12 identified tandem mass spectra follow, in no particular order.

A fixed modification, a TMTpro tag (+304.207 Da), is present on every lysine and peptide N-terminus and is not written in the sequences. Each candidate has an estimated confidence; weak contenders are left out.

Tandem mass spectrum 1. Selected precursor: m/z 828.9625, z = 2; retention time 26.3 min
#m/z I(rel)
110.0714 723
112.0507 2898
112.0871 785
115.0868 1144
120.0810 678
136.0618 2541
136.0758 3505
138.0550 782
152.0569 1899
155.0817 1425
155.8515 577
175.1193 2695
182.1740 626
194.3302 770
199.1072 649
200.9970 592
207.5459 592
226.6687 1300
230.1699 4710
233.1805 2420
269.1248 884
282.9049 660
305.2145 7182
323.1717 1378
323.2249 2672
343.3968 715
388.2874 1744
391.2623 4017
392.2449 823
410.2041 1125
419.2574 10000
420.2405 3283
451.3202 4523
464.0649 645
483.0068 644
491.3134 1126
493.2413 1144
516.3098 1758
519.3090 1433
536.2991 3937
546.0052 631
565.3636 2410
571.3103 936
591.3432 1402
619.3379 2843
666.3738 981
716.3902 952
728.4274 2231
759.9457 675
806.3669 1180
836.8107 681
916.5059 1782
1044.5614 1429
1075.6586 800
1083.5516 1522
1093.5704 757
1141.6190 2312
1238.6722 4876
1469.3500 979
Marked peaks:
Y immonium	136.0758
intact tag	305.2145
int. PPGA	323.1717
a1	391.2623
int. PPGAS	410.2041
b1	419.2574
y1	451.3202
b2	516.3098
y2	565.3636
y8^2	571.3103
y3	728.4274
y5	916.5059
y7	1044.5614
y8	1141.6190
y9	1238.6722
Ranked matches:
* NPPGASTYNK: confident
Molecular formula: C61[13C]14H119N15[15N]4O22
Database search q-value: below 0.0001
Species: Homo sapiens

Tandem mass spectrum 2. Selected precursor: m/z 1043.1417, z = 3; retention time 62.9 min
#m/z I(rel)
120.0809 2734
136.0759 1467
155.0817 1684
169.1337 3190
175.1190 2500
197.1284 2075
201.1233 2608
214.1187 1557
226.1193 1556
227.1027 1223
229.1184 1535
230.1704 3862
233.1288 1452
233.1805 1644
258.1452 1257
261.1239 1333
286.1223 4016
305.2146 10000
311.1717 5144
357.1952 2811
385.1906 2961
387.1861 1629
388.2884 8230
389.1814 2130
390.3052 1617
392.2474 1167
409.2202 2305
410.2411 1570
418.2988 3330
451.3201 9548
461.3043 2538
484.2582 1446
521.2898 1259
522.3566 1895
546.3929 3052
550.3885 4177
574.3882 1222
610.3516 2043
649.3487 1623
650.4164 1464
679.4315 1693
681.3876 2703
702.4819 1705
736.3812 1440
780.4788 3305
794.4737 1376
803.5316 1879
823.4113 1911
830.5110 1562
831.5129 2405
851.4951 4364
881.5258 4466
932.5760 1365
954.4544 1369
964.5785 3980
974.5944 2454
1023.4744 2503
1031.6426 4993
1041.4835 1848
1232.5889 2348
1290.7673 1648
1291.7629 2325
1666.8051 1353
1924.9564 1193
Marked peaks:
F immonium	120.0809
y1	175.1190
intact tag	305.2146
b1	392.2474
y3	409.2202
b2	521.2898
b3	649.3487
b4	736.3812
b5	823.4113
b6	954.4544
b7-H2O	1023.4744
b7	1041.4835
y11-CH4SO	1232.5889
Ranked matches:
* SEQSSMSIEFGQESPEQSLAM[Oxidation]DFSR: probable
Molecular formula: C124[13C]7H204N32[15N]2O50S2
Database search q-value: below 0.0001
Species: Homo sapiens

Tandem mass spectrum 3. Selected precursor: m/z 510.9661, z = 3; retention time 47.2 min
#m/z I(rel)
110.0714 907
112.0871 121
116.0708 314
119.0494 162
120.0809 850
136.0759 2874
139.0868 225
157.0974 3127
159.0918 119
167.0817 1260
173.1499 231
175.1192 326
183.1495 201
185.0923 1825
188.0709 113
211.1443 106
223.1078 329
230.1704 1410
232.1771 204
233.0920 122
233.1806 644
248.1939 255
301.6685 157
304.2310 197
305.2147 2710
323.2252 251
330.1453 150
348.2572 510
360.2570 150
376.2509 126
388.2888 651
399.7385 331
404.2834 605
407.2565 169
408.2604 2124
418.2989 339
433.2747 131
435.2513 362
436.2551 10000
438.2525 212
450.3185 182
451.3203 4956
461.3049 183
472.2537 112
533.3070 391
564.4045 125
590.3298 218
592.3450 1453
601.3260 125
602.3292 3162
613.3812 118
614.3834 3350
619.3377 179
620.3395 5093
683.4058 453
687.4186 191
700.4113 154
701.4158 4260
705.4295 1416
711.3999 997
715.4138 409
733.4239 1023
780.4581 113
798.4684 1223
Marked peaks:
Y immonium	136.0759
int. PS-CO	157.0974
int. PS-H2O	167.0817
int. LP-CO	183.1495
int. PS	185.0923
int. LP	211.1443
intact tag	305.2147
y4^2	399.7385
a1	408.2604
b1	436.2551
y1	451.3203
b2	533.3070
a3	592.3450
b3-H2O	602.3292
y2	614.3834
b3	620.3395
y3-H2O	683.4058
y3	701.4158
a4	705.4295
b4-H2O	715.4138
b4	733.4239
y4-H2O	780.4581
y4	798.4684
Ranked matches:
* MPSLPSYK: confident
Molecular formula: C58[13C]14H117N11[15N]4O18S
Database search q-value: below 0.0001
Species: Homo sapiens

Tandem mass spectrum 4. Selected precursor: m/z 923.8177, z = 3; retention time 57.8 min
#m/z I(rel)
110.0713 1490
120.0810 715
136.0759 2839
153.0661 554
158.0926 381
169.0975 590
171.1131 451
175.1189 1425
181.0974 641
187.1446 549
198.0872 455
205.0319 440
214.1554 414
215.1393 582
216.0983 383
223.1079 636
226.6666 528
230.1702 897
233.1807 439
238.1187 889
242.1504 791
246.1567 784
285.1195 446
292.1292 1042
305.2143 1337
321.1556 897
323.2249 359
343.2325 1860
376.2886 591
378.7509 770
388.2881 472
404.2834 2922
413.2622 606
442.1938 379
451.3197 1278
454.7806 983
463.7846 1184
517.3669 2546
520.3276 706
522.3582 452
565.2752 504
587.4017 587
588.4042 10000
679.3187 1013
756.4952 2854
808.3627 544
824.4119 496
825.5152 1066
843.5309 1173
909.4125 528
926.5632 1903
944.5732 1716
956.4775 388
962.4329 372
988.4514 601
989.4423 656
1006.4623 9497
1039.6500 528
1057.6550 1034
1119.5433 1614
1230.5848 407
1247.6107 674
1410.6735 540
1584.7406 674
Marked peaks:
Y immonium	136.0759
y1-NH3	158.0926
int. AP	169.0975
y1	175.1189
int. TL-CO	187.1446
int. QS-H2O	198.0872
int. LQ-CO	214.1554
int. TL	215.1393
int. QS	216.0983
int. LQ	242.1504
y2	246.1567
int. YQ	292.1292
intact tag	305.2143
a1	376.2886
b1	404.2834
int. PTEN	442.1938
b2	517.3669
y5	565.2752
b3	588.4042
y6	679.3187
b5	756.4952
y7	808.3627
b6-H2O	825.5152
b6	843.5309
y8	909.4125
b7-H2O	926.5632
b7	944.5732
y9-H2O	988.4514
y9-NH3	989.4423
y9	1006.4623
b8-H2O	1039.6500
b8	1057.6550
y10	1119.5433
y11-NH3	1230.5848
y11	1247.6107
y12	1410.6735
y14	1584.7406
Ranked matches:
* VLAPASTLQSSYQIPTENSMTAR: confident
Molecular formula: C113[13C]7H198N30[15N]2O40S
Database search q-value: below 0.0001
Species: Homo sapiens

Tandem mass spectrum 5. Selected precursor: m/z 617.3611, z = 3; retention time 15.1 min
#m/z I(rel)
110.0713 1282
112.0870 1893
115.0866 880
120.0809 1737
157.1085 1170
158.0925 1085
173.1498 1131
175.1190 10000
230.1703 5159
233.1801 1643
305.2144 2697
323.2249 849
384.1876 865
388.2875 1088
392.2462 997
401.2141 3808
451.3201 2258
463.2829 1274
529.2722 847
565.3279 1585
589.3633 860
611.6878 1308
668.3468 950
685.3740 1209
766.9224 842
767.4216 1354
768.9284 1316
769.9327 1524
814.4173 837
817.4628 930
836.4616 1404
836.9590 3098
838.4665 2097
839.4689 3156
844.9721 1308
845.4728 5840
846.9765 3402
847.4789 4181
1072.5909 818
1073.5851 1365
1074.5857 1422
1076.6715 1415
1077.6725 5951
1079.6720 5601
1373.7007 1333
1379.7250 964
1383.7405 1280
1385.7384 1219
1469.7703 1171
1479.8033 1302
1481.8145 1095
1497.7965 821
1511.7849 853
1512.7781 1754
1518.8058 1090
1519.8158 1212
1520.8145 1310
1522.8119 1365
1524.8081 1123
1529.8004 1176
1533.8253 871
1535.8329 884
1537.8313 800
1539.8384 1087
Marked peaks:
R-NH3 immonium	112.0870
y1-H2O	157.1085
y1-NH3	158.0925
y1	175.1190
intact tag	305.2144
y3-NH3	384.1876
y3	401.2141
prec-NH3^3	611.6878
y5-NH3	668.3468
y5	685.3740
y6	814.4173
Ranked matches:
* GKLEEQRPER: probable
Molecular formula: C67[13C]14H138N20[15N]4O24
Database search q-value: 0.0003
Species: Homo sapiens

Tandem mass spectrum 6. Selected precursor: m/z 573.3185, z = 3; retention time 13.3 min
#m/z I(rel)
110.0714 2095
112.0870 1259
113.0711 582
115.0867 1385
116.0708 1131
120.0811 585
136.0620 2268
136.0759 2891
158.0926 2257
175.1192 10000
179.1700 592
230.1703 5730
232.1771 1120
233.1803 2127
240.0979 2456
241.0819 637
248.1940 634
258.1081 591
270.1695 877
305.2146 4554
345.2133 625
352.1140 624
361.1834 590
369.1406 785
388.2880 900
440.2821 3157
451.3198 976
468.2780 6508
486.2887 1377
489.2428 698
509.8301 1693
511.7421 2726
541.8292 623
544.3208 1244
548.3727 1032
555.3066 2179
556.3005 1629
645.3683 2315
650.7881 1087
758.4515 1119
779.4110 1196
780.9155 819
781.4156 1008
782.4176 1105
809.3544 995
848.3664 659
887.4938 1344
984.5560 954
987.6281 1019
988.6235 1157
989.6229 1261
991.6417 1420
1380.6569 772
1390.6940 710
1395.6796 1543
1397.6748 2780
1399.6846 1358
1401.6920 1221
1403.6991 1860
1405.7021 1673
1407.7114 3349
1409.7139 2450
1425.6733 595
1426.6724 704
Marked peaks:
R-NH3 immonium	112.0870
Y immonium	136.0759
y1-NH3	158.0926
y1	175.1192
intact tag	305.2146
y3	361.1834
y4	489.2428
Ranked matches:
* GNKYSAQGER: probable
Molecular formula: C61[13C]14H122N18[15N]4O23
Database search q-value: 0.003
Species: Homo sapiens

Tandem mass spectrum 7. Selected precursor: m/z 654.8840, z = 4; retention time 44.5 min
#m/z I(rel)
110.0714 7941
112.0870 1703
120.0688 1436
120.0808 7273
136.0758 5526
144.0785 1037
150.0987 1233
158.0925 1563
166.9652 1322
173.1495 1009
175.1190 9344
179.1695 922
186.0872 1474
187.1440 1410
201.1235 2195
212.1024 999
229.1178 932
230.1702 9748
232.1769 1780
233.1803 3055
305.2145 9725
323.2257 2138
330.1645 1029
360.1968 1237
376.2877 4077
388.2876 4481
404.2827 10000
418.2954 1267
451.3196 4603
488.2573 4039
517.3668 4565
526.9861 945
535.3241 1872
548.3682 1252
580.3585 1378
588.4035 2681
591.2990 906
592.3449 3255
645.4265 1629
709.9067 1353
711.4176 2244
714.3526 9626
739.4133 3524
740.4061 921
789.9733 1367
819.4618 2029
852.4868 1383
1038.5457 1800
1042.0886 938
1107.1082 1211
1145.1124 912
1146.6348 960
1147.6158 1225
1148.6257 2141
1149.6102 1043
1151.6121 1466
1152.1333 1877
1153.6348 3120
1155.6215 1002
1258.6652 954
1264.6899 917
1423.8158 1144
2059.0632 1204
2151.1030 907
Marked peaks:
R-NH3 immonium	112.0870
F immonium	120.0808
y1-NH3	158.0925
y1	175.1190
intact tag	305.2145
y3	360.1968
a1	376.2877
b1	404.2827
y4	488.2573
y8^3	526.9861
b2	535.3241
b3	592.3449
a4	711.4176
y6	714.3526
b4	739.4133
y8^2	789.9733
b5	852.4868
b7	1038.5457
y14^2	1107.1082
y7	1146.6348
Ranked matches:
* VMGFLADKKPEQGQR: confident
Molecular formula: C98[13C]21H197N25[15N]6O31S
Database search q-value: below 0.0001
Species: Homo sapiens

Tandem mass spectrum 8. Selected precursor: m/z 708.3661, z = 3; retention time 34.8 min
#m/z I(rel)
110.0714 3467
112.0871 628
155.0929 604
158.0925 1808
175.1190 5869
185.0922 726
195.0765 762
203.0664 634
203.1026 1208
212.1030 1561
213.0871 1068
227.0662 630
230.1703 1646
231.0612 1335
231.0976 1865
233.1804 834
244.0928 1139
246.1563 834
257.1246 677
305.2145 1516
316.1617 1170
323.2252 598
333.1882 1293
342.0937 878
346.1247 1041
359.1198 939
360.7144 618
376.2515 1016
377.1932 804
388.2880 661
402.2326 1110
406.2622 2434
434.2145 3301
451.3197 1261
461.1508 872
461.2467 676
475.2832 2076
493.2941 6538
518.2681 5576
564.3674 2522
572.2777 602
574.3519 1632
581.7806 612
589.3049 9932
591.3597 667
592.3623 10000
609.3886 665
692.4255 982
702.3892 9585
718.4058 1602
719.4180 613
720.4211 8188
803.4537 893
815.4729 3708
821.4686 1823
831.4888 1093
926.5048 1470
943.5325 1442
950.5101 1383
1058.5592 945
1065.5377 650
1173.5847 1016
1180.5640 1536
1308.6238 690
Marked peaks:
R-NH3 immonium	112.0871
y1-NH3	158.0925
y1	175.1190
int. DD-CO	203.0664
int. TE-CO	203.1026
int. TE-H2O	213.0871
int. DD	231.0612
int. TE	231.0976
int. DQ	244.0928
y2	246.1563
int. AGQ	257.1246
intact tag	305.2145
y3-NH3	316.1617
y3	333.1882
int. TED	346.1247
int. DDQ	359.1198
b1	406.2622
int. TEDD	461.1508
y4	461.2467
b2-H2O	475.2832
b2	493.2941
y5	518.2681
a3	564.3674
y6-NH3	572.2777
b3-H2O	574.3519
y6	589.3049
b3	592.3623
a4	692.4255
y7	702.3892
b4	720.4211
b5-H2O	803.4537
y8	815.4729
b5	821.4686
y9-NH3	926.5048
y9	943.5325
b6	950.5101
y10	1058.5592
b7	1065.5377
y11	1173.5847
b8	1180.5640
b9	1308.6238
Ranked matches:
* TSVQTEDDQLIAGQSAR: confident
Molecular formula: C81[13C]7H148N24[15N]2O34
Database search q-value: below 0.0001

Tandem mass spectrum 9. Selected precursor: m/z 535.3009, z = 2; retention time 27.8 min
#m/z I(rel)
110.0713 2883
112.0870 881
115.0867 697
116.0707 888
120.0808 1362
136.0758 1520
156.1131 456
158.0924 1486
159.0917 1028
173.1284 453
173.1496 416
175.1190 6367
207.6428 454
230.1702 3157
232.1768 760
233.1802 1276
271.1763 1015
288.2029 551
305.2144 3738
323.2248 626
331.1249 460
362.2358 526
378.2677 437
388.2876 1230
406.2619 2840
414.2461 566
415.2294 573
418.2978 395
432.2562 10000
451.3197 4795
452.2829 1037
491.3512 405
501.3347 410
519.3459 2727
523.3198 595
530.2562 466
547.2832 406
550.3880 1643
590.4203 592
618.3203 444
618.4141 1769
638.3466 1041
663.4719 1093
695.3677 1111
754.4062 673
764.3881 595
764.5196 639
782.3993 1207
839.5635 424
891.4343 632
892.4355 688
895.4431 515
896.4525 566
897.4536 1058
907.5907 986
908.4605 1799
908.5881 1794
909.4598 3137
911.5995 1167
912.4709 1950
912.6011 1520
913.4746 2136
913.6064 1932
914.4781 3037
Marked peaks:
R-NH3 immonium	112.0870
F immonium	120.0808
y1-NH3	158.0924
y1	175.1190
y2-NH3	271.1763
y2	288.2029
intact tag	305.2144
int. ADGS	331.1249
y4-H2O	414.2461
y4-NH3	415.2294
y4	432.2562
b1	452.2829
b2	523.3198
y5-NH3	530.2562
y5	547.2832
y6	618.3203
b3	638.3466
b4	695.3677
a5	754.4062
b5-H2O	764.3881
b5	782.3993
Ranked matches:
* FADGSIR: confident
Molecular formula: C41[13C]7H77N11[15N]2O14
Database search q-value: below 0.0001
Species: Homo sapiens

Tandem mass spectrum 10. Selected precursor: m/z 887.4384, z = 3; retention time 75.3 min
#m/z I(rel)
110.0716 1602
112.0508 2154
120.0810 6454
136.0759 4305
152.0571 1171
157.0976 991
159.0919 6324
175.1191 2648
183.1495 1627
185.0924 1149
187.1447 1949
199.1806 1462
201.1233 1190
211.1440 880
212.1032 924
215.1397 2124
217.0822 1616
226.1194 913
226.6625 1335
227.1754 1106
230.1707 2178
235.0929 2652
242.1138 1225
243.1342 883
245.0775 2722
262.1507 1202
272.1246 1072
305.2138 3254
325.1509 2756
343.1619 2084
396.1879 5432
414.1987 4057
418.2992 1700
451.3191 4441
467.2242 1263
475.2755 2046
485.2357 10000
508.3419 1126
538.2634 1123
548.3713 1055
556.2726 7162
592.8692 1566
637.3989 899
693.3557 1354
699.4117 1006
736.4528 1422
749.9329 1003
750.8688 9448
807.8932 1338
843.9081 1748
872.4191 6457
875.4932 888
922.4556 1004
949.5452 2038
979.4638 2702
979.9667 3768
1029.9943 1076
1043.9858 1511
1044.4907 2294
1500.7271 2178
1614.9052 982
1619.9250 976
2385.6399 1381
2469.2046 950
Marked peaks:
Y immonium	136.0759
W immonium	159.0919
y2-H2O	217.0822
y2	235.0929
int. GVD	272.1246
intact tag	305.2138
b5^2	475.2755
b9^2	693.3557
b10^2	750.8688
b11^2	843.9081
b12^2	872.4191
b5	949.5452
b14^2	979.4638
b14^2 13C	979.9667
b15^2	1043.9858
b15^2 13C	1044.4907
b10	1500.7271
Ranked matches:
* RYLPDGSYEDWGVDELIITD: probable
Molecular formula: C114[13C]7H179N25[15N]2O40
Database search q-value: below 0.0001
Species: Homo sapiens

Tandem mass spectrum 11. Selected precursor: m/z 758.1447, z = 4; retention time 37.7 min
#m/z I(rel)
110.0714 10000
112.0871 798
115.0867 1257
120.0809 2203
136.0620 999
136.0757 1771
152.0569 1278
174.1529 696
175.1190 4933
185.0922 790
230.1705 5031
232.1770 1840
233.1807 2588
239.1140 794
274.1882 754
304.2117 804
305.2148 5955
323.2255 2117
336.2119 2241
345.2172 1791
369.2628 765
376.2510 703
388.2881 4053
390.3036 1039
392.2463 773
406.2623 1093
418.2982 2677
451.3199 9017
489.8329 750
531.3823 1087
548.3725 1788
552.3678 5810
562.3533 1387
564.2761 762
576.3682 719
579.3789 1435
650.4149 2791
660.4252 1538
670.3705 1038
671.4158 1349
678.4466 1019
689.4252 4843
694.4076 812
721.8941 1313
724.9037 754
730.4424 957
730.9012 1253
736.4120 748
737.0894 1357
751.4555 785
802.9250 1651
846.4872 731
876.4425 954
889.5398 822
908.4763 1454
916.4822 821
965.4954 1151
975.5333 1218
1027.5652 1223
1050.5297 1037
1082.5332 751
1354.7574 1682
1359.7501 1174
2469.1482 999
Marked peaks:
H immonium	110.0714
R-NH3 immonium	112.0871
int. HT	239.1140
intact tag	305.2148
y3-H2O^2	336.2119
y3^2	345.2172
a1	390.3036
b1	418.2982
y1	451.3199
b2	531.3823
y2	552.3678
b3	660.4252
y3-H2O	671.4158
y3	689.4252
b10-H2O^2	721.8941
b10^2	730.9012
b12^2	802.9250
b5	846.4872
b13^2	876.4425
y5	889.5398
b6	975.5333
Ranked matches:
* LLEGEESRLESGM[Oxidation]QNM[Oxidation]SIHTK: confident
Molecular formula: C114[13C]14H215N31[15N]4O44S2
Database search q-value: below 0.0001
Species: Homo sapiens

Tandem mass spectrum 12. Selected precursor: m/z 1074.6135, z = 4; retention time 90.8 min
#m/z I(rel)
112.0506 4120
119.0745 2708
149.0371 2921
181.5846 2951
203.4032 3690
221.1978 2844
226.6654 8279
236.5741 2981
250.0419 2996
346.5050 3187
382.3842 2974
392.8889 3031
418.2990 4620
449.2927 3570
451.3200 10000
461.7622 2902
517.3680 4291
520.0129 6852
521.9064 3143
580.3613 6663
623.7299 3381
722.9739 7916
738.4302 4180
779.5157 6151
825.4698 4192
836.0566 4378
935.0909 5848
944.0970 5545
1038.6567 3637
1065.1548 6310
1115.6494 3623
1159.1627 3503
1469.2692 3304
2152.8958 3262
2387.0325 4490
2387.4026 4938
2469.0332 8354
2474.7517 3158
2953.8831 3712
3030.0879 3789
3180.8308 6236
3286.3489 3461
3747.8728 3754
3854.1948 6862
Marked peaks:
b1	418.2990
y1	451.3200
b2	517.3680
y2	580.3613
b8^2	722.9739
y4	738.4302
b9^2	779.5157
y5	825.4698
b10^2	836.0566
b12-H2O^2	935.0909
b12^2	944.0970
b14^2	1065.1548
Ranked matches:
* IVPAKDLVLLSEIEVAQANDIISSTEISSAEK: probable
Molecular formula: C172[13C]21H327N39[15N]6O62
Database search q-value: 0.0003
Species: Homo sapiens

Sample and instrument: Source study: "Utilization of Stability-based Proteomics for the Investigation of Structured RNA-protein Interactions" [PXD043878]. Material from Homo sapiens was analysed. The sample: strain: LNCaP; material: nuclear lysate. The protein sample was treated with trypsin for digestion. The fragmentation method was HCD, and the measurements were made on Orbitrap Exploris 480.